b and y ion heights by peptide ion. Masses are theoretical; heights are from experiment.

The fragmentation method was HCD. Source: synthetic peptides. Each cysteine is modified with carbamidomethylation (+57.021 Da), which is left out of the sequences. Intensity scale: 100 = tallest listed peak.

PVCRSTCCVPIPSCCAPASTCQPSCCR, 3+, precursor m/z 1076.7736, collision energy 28
175.119=4 [y1]
335.150=3 [y2]
431.189=3 [b7^2]
511.204=17 [b8^2]
560.738=31 [b9^2]
582.212=6 [y4]
609.265=32 [b10^2]
662.266=33 [y11^2]
665.807=8 [b11^2]
679.265=46 [y5]
697.784=6 [y12^2]
701.340=3 [b6]
807.324=12 [y6]
857.815=4 [y14^2]
949.857=98 [y16^2]
953.398=11 [b16^2]
967.354=13 [y7]
1021.401=6 [b8]
1037.443=4 [b18^2]
1054.926=21 [y18^2]
1068.402=12 [y8]
1120.470=53 [b9]
1155.434=18 [y9]
1226.471=5 [y10]
1323.524=78 [y11]
1330.606=100 [b11]
1394.561=11 [y12]
1514.691=4 [b13]
1554.592=3 [y13]
1898.707=18 [y16]
1905.790=8 [b16]

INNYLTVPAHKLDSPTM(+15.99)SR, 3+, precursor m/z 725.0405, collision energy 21
228.134=29 [b2]
342.177=20 [b3]
505.241=26 [b4]
525.766=6 [y9^2]
594.296=3 [y10^2]
607.287=5 [y5]
618.325=11 [b5]
626.346=1 [b11^2]
678.340=79 [y12^2]
682.888=5 [b12^2]
694.319=10 [y6]
719.372=91 [b6]
727.875=28 [y13^2]
740.401=11 [b13^2]
778.398=73 [y14^2]
783.917=3 [b14^2]
809.346=6 [y7]
818.441=5 [b7]
834.941=100 [y15^2]
916.472=31 [y16^2]
922.430=5 [y8]
973.494=46 [y17^2]
1030.515=12 [y18^2]
1050.525=1 [y9]
1123.589=2 [b10]
1355.674=1 [y12]

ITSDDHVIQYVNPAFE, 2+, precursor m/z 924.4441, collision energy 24
148.060=4 [y1]
215.139=3 [b2]
295.129=40 [y2]
463.219=100 [y4]
577.262=28 [y5]
586.783=3 [b10^2]
636.317=6 [b11^2]
669.284=4 [b6]
676.330=3 [y6]
693.338=33 [b12^2]
741.865=17 [b13^2]
768.352=15 [b7]
777.383=28 [b14^2]
839.393=5 [y7]
850.918=11 [b15^2]
881.436=13 [b8]
967.452=3 [y8]
1009.495=18 [b9]
1172.558=17 [b10]
1271.627=48 [b11]
1385.670=92 [b12]
1553.759=16 [b14]